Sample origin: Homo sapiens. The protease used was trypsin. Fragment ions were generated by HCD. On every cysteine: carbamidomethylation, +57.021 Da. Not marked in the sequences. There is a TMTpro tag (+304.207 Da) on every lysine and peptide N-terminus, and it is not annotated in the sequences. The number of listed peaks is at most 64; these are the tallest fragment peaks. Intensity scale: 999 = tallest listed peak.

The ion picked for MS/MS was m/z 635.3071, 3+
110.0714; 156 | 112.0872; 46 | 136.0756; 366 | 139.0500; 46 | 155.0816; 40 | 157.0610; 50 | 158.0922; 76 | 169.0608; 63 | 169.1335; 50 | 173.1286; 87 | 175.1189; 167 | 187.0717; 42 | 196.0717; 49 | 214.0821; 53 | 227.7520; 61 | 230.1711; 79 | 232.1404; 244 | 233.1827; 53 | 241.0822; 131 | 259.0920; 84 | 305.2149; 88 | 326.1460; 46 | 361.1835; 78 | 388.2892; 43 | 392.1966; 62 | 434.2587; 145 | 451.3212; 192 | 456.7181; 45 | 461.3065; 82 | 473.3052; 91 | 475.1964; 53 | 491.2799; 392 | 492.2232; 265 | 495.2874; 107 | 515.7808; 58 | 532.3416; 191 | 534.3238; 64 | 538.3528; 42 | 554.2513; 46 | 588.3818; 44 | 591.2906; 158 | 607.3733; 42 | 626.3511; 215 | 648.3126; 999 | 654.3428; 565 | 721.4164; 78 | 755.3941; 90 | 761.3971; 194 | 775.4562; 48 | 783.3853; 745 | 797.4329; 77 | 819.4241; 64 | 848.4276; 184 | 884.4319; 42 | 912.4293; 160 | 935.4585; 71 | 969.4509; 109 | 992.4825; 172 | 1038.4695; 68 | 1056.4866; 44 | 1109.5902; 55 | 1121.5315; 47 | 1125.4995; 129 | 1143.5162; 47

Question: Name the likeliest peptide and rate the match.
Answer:
* EGYEEGSSLGVMEGR - very strong

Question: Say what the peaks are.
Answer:
175.1189: y(1) +R
232.1404: y(2) +G
361.1835: y(3) +E
492.2232: y(4) +M
591.2906: y(5) +V
648.3126: y(6) +G
761.3971: y(7) +L
848.4276: y(8) +S
935.4585: y(9) +S
992.4825: y(10) +G
1121.5315: y(11) +E
434.2587: b(1) +E
491.2799: b(2) +G
654.3428: b(3) +Y
783.3853: b(4) +E
912.4293: b(5) +E
969.4509: b(6) +G
1056.4866: b(7) +S
1143.5162: b(8) +S
158.0922: y(1)-NH3
475.1964: y(4)-NH3
1038.4695: b(7)-H2O
1125.4995: b(8)-H2O
626.3511: a(3)
755.3941: a(4)
884.4319: a(5)
169.0608: internal-EG-H2O
187.0717: internal-EG
241.0822: internal-EE-H2O
259.0920: internal-EE
112.0872: R-NH3 immonium
136.0756: Y immonium
305.2149: tag ion

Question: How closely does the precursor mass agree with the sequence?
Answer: The mass error is +2.1 ppm, as the calculated m/z is 635.3057.